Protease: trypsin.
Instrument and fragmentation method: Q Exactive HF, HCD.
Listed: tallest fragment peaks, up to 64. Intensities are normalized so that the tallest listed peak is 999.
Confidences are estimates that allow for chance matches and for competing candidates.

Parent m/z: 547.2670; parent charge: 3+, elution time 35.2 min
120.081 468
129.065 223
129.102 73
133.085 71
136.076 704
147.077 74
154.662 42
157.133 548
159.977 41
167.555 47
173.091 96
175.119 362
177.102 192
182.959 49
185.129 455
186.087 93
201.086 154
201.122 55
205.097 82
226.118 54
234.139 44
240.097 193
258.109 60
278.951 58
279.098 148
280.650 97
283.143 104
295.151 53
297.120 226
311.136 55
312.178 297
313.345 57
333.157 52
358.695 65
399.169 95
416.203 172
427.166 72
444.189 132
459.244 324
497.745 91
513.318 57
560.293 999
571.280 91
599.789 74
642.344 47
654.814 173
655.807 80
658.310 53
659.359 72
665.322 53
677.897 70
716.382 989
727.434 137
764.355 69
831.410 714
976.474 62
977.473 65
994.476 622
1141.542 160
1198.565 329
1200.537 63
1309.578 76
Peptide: LAEQGFYDGVTFHR
Confidence: almost certain, 99%
Modified residues: none | Theoretical neutral mass: 1638.7791 Da | Mass error: +0.1 ppm | Cleavages seen: 11 of 13 | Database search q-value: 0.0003 | Neutral mass: 1638.779 Da | Order not shown by the fragments: L1-A2, E3-Q4
Labelled peaks: Imm-F (120.08), Imm-Y (136.08), a2 (157.13), AE-CO internal (173.09), y1 (175.12), GF-CO internal (177.10), b2 (185.13), QG internal (186.09), AE internal (201.09), VT internal (201.12), GF internal (205.10), EQ-H2O internal (240.10), EQ internal (258.11), YD internal (279.10), y4++ (280.65), y2-NH3 (295.15), y2 (312.18), QGF internal (333.16), y6++ (358.70), y7++ (416.20), y3 (459.24), y8++ (497.75), y4 (560.29), y9++ (571.28), y10++ (599.79), y11-H2O++ (654.81), y5 (659.36), y6 (716.38), y7 (831.41), y8-H2O (976.47), y8-H2O iso1 (977.47), y8 (994.48), y9 (1141.54), y10 (1198.57)